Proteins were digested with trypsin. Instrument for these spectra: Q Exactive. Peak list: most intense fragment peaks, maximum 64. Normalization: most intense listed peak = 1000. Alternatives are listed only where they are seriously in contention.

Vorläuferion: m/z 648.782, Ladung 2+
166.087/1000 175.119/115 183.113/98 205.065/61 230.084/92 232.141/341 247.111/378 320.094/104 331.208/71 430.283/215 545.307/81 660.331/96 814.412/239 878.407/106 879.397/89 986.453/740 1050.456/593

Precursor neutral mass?
(m/z − 1.00728) × 2 = 1295.549 Da.

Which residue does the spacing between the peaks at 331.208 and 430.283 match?
The gap equals 99.075 and corresponds to valine (V), which has a residue mass of 99.068.

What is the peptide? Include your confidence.
  VM(ox)GDAM(ox)DDVVGR: 99%

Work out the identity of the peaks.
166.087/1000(unassigned) 175.119/115(y1) 183.113/98(b2-CH4SO) 205.065/61(internal M(ox)G) 230.084/92(unassigned) 232.141/341(y2) 247.111/378(b2) 320.094/104(internal M(ox)GD) 331.208/71(y3) 430.283/215(y4) 545.307/81(y5) 660.331/96(y6) 814.412/239(y8-CH4SO) 878.407/106(y8) 879.397/89(unassigned) 986.453/740(y10-CH4SO) 1050.456/593(y10)

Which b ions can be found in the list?
b2.

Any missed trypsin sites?
No site was missed.

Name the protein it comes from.
Plastid lipid-associated protein/fibrillin conserved domain-containing protein (THAPSDRAFT_5362, B8C2Q2, Thalassiosira pseudonana), residues 424 to 435.

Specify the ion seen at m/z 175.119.
m/z 175.119 corresponds to y1, i.e. the last residue (R), charge 1+.